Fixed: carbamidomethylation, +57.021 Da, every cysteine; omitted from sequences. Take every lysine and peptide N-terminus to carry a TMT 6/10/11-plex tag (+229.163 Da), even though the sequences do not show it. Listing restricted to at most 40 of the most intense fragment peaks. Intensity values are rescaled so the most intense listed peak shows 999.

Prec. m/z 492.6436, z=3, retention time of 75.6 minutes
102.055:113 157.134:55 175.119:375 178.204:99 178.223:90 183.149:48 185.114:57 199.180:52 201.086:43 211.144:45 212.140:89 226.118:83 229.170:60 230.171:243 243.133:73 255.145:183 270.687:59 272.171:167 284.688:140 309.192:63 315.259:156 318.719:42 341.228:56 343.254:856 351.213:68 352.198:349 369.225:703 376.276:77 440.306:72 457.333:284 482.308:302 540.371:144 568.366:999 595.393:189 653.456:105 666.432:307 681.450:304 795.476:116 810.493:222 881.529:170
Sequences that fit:
1. LPQLEALLPPR [99%]
Molecular formula: C66[13C]4H119N16[15N]O17
Calculated monoisotopic mass: 1474.9074 Da
Mass error: +1.0 ppm
Share of listed intensity explained: 85%
Bonds covered: 10 of 10
Species: Mus musculus
Neutral mass: 1474.909 Da
Stretches of unproven order: none
Fragment matches: y1 at 175.119 | y2 at 272.171 | y3 at 369.225 | y3++ at 185.114 | y4 at 482.308 | y5 at 595.393 | y6 at 666.432 | y7 at 795.476 | b1 at 343.254 | b2 at 440.306 | b3 at 568.366 | b4 at 681.450 | b5 at 810.493 | b6 at 881.529 | y2-NH3 at 255.145 | y3-H2O at 351.213 | y3-NH3 at 352.198 | a1 at 315.259 | a3 at 540.371 | a4 at 653.456 | LP-CO internal at 183.149 | EA internal at 201.086 | LP internal at 211.144 | PQ internal at 226.118 | LE internal at 243.133 | immonium E at 102.055 | whole tag at 230.171

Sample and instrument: The sample material stems from Mus musculus. The study asks what unique and redundant roles obscurin and its homolog Obsl1 play in skeletal muscle, using obscurin knockout, muscle-specific Obsl1 knockout and double knockout mice. Tibialis anterior and soleus muscle proteomes were compared between control and knockout genotypes using isobaric labelling with all genotypes multiplexed in one set per muscle. Digestion: trypsin. Tandem mass spectra were obtained on LTQ Orbitrap Elite by means of HCD fragmentation.